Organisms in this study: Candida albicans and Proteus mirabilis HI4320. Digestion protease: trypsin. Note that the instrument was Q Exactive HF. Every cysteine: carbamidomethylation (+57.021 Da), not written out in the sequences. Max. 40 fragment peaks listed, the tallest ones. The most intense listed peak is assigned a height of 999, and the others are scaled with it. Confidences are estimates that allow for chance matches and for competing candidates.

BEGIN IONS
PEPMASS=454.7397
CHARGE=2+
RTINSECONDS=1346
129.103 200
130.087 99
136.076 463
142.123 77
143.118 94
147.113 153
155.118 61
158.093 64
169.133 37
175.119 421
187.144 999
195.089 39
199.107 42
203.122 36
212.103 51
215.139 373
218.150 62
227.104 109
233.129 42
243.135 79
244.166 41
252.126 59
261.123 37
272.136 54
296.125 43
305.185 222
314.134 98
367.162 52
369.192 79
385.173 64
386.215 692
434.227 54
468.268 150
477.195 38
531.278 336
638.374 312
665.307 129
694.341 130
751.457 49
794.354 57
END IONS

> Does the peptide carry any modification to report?
Negative.

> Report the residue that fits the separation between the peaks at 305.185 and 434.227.
A residue mass of 129.043, that of glutamate (E), matches the observed gap of 129.042.

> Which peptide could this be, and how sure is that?
* TLYPESAK, probability 99%

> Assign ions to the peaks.
129.103 → y1-H2O
130.087 → y1-NH3
136.076 → immonium Y
147.113 → y1
187.144 → a2
199.107 → internal-PE-CO
215.139 → b2
218.150 → y2
227.104 → internal-PE
233.129 → internal-YP-CO
261.123 → internal-YP
296.125 → internal-PES-H2O
305.185 → y3
314.134 → internal-PES
385.173 → internal-PESA
434.227 → y4
531.278 → y5
694.341 → y6

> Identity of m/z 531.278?
Identity of m/z 531.278: y5 - the last 5 residues (PESAK), charge 1+.

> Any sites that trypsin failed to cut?
No.

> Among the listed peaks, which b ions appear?
b2.

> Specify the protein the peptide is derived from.
Lipoprotein (PMI2887, B4EZI9, Proteus mirabilis), residues 96 to 103.